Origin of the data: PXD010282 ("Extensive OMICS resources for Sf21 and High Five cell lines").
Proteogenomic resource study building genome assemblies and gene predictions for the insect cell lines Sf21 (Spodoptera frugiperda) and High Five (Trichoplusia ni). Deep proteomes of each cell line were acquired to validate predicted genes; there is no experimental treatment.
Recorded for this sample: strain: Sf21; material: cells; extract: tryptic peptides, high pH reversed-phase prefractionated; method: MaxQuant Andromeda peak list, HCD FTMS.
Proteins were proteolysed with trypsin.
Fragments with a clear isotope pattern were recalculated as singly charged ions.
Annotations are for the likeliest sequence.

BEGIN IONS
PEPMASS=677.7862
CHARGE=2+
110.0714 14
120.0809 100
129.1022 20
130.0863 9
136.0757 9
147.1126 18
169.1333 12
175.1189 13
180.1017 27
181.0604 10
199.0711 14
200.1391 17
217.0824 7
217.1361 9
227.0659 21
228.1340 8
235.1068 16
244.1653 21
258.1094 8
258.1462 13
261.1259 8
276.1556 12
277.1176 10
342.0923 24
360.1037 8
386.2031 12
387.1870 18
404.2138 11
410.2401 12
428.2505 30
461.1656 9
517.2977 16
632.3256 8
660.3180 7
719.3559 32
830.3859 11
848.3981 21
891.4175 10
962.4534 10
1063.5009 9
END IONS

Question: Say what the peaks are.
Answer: 120.0809 Imm-F, 129.1022 y1-H2O, 130.0863 y1-NH3, 147.1126 y1, 217.0824 a2, 227.0659 b2-H2O, 258.1094 int QE, 258.1462 y2-H2O, 276.1556 y2, 277.1176 int FE, 342.0923 b3-H2O, 360.1037 b3, 386.2031 y3-H2O, 387.1870 y3-NH3, 404.2138 y3, 517.2977 y4, 632.3256 y5, 719.3559 y6, 830.3859 y7-H2O, 848.3981 y7

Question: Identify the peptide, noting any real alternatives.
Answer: EDDFESDIQEK
ID confidence: 99%
Next best: nothing close